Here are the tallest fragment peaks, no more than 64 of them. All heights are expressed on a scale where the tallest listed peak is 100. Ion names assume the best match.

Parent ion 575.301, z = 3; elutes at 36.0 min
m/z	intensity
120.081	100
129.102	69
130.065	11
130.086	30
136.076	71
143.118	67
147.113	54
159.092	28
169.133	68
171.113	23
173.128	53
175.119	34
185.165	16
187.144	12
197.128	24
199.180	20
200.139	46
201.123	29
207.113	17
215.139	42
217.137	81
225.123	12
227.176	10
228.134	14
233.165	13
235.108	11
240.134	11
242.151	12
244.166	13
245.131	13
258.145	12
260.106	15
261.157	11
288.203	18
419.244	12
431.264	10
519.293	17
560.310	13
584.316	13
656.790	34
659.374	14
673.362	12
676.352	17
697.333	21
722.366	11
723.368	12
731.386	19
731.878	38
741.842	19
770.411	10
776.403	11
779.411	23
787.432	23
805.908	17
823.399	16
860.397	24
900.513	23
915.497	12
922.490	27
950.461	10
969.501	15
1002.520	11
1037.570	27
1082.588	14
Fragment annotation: 147.11 = y1, 431.26 = y4, 560.31 = y5, 659.37 = y6, 787.43 = y7, 900.51 = y8, 1037.57 = y9, 519.29 = y9^2+, 676.35 = y11^2+, 805.91 = y13^2+, 245.13 = b2, 129.10 = y1-H2O, 130.09 = y1-NH3, 770.41 = y7-NH3, 731.39 = y12-H2O^2+, 731.88 = y12-NH3^2+, 217.14 = a2, 159.09 = imm. W
Rank 1: IMQWQHLQVENGLK
Posterior probability: 99%
PTMs: none | Formula: C77H122N22O21S | Monoisotopic mass: 1722.8876 Da | Intensity explained: 32% | Cleavages seen: 10 of 13 | Residues the ladder does not order: W4-Q5, N11-L13

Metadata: Proteins were proteolysed with trypsin. Fragmentation was carried out by HCD, with Q Exactive HF as the instrument.